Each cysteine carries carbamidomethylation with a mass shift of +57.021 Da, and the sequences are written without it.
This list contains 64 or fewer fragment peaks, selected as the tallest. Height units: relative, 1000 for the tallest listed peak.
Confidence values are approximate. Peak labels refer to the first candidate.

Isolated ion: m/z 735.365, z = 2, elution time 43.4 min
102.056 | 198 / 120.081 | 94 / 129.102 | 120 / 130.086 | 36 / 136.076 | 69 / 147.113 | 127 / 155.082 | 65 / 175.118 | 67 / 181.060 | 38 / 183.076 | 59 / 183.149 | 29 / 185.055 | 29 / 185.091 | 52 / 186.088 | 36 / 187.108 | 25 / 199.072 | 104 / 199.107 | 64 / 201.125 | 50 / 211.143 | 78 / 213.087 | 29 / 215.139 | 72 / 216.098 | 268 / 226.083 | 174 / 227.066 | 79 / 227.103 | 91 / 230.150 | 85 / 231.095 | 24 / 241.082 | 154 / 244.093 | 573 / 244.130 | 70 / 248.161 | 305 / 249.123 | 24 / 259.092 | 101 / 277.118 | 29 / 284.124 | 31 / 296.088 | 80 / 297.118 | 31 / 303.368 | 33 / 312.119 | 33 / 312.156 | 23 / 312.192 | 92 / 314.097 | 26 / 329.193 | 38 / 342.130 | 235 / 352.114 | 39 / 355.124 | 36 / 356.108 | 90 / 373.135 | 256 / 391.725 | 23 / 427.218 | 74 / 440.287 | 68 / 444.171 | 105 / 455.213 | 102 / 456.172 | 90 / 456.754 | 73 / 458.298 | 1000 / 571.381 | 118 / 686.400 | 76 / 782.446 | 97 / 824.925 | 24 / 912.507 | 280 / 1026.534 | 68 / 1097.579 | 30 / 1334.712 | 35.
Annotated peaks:
147.113,y1 +K
248.161,y2 +T
458.298,y4 +PL
571.381,y5 +I
686.400,y6 +D
912.507,y8 +PE
456.754,y8²⁺
1026.534,y9 +N
1097.579,y10 +A
244.093,b2 +NE
373.135,b3 +E
444.171,b4 +A
129.102,y1-H2O
130.086,y1-NH3
230.150,y2-H2O
440.287,y4-H2O
226.083,b2-H2O
227.066,b2-NH3
355.124,b3-H2O
356.108,b3-NH3
216.098,a2
183.149,int. IP-CO
186.088,int. AN
199.107,int. PE-CO
211.143,int. IP
215.139,int. LT
227.103,int. PE
231.095,int. EE-CO
241.082,int. EE-H2O
259.092,int. EE
312.192,int. PLT
342.130,int. PED
455.213,int. PEDI
456.172,int. NPED
102.056,imm E
Best hit: NEEANPEDIPLTK
How sure: almost certain
Modified residues: none; Formula: C62H100N16O25; Matched intensity: 79%; Bond coverage: 9 of 12; Protein: Cadherin domain-containing protein (PCDH7, A0ABI7WCH3); Taxon: Felis catus; Stretches of unproven order: N1-E2, P6-E7, P10-L11

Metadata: The sample was taken from Felis catus. The sample: material: brain tissue; health: healthy. Digestion enzyme: trypsin. Acquisition: HCD on Q Exactive HF.